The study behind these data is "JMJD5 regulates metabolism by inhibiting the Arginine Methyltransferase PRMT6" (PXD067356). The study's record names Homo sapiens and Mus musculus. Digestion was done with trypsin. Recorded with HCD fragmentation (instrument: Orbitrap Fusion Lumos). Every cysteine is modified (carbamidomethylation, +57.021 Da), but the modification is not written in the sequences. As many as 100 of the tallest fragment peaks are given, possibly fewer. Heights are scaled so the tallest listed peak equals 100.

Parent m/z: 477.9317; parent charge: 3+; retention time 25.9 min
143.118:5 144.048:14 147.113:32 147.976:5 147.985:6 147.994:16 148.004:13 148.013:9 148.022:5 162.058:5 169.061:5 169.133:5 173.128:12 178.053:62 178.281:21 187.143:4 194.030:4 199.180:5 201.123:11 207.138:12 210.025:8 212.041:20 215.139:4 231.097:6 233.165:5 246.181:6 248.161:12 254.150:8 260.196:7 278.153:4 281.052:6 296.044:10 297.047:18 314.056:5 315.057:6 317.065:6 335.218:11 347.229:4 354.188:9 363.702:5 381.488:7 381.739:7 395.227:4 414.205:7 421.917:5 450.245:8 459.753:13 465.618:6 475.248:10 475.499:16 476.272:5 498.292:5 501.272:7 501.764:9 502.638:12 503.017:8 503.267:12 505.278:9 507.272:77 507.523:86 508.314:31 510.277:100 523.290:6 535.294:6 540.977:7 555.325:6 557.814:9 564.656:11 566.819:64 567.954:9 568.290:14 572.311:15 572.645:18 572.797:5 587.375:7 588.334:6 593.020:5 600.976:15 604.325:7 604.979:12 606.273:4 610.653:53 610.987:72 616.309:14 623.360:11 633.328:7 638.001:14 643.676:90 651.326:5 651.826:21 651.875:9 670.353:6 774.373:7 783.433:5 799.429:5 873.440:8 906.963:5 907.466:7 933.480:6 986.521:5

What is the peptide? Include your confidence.
1) EGLLTRSAQETVK [firm]

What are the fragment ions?
y(1) +K: 147.113
y(2) +V: 246.181
y(3) +T: 347.229
y(4) +E: 476.272
y(5) +Q: 604.325
y(8)++ +RSA: 459.753
y(9)++ +T: 510.277
y(10)++ +L: 566.819
y(11)++ +L: 623.360
y(12)++ +G: 651.875
y(9)-H2O++: 501.272
y(9)-NH3++: 501.764
y(10)-H2O++: 557.814
b(2)-H2O: 169.061
b(4)-H2O: 395.227

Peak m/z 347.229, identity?
It is y(3) at m/z 347.229: the last 3 residues (TVK), charge 1+.

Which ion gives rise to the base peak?
m/z: 510.277 | Ion: y(9)++ | Description: the last 9 residues (TRSAQETVK), charge 2+